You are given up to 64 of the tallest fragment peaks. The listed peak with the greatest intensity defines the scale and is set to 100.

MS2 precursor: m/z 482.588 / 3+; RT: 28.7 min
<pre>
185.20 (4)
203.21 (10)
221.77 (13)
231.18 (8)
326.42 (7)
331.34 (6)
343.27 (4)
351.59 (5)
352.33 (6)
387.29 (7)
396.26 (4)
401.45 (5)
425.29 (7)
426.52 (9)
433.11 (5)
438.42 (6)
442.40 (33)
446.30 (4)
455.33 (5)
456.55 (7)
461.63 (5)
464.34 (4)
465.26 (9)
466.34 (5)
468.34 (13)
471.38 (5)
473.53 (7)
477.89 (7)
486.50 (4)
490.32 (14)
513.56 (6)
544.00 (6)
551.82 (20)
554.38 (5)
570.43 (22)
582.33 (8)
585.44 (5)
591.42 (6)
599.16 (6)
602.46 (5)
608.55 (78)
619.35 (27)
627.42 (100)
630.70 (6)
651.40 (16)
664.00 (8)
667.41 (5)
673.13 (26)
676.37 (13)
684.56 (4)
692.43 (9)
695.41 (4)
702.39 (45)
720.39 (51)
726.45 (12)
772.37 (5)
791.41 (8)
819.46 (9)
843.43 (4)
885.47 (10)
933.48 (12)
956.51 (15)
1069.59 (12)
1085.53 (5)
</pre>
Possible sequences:
1) RDAFETVGGAPLGR - 99%
Modified residues: none | Matched intensity: 46% | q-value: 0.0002
Fragment ions: y4++ = 221.77; b3 = 343.27; y4-NH3 = 425.29; y4 = 442.40; b4 = 490.32; y6 = 570.43; b5 = 619.35; y7 = 627.42; a6 = 692.43; b6-H2O = 702.39; b6 = 720.39; y8 = 726.45; b7 = 819.46; b9 = 933.48; y10 = 956.51

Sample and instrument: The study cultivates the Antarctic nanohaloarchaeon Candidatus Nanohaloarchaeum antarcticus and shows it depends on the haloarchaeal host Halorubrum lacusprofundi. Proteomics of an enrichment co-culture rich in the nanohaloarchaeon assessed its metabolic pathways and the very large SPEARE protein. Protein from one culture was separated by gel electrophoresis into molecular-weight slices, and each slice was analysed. Sample details: run type: fraction series; organism: Candidatus Nanohaloarchaeum antarcticus with Halorubrum lacusprofundi (enrichment co-culture); material: cells (whole cell protein extract); extract: SDS-PAGE gel slice, in-gel trypsin digest; fraction: gel slice 52-95 kDa. Protein digestion was performed with trypsin. For these measurements the instrument was Orbitrap Fusion Lumos. Expect fragment mass errors of up to 0.5 m/z.